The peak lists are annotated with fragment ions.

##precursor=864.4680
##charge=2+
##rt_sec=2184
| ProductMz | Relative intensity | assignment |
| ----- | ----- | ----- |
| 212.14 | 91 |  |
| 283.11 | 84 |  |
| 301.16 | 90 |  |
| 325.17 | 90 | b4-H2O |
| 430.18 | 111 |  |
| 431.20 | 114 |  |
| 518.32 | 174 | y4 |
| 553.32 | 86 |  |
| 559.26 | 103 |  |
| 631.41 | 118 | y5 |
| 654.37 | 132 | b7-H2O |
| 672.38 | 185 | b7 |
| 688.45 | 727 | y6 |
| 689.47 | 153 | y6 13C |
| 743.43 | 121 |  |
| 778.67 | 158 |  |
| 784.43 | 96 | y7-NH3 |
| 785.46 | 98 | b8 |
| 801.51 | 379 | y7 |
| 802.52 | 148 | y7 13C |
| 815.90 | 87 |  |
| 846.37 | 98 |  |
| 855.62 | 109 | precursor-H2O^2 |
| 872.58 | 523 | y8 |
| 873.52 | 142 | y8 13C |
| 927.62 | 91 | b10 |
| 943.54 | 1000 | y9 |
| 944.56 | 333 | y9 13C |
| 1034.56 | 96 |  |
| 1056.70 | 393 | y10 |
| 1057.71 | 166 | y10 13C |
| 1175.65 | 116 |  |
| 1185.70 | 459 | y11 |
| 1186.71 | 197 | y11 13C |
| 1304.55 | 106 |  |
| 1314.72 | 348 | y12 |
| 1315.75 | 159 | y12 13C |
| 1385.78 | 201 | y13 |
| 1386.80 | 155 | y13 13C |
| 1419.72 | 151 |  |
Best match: IGATAEEIAAIGITNQR
Estimated confidence: 0.99
Also possible: nothing close
PTMs: none; Calculated mass: 1726.9214 Da; Mass error: +0.0 ppm; Intensity explained: 80%; Bonds covered: 10 of 16; Observed mass: 1726.921 Da; Order not shown by the fragments: I1-T4, T14-R17

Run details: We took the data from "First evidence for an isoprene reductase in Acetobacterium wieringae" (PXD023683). The sample: organism: enrichment culture (Acetobacterium wieringae and Comamonas sp.); material: cells; medium: H2/bicarbonate minimal medium; treatment: isoprene; time: 10 days. Proteins were subjected to digestion with trypsin. Instrument: Orbitrap Fusion Lumos (fragmentation by HCD). Fragment m/z values are accurate only to about 0.5.